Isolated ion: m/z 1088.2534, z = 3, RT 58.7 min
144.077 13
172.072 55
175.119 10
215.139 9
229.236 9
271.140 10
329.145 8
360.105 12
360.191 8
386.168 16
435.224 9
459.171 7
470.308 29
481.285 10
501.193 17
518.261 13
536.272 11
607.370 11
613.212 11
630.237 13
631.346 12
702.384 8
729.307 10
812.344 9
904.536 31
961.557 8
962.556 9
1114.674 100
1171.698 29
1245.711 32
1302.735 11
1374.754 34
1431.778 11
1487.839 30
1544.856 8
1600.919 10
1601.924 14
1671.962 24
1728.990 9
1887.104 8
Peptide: (cam)-GGVDDEVTLSAYITIALLEMPLPVTHPVVR - medium, 75%
Fragment ions: 144.08 a2; 172.07 b2; 175.12 y1; 215.14 internal TL; 271.14 b3; 360.11 internal DDE; 386.17 b4; 435.22 internal LSAY; 459.17 internal VDDE; 470.31 y4; 501.19 b5; 607.37 y5; 630.24 b6; 729.31 b7; 812.34 b8-H2O; 904.54 y8; 1114.67 y10; 1245.71 y11; 1374.75 y12; 1487.84 y13; 1600.92 y14; 1601.92 y14 M+1; 1671.96 y15

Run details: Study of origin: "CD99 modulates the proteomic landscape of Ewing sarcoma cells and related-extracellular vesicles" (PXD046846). The sample under study is from Homo sapiens. Recorded for this sample: strain: TC-71; material: extracellular vesicles from cell culture medium; health: Ewing sarcoma; medium: IMDM with 10% vesicle-depleted fetal bovine serum; time: 24 h conditioning; extract: RIPA lysate, tryptic digest. The digestion used trypsin. Instrument = Q Exactive.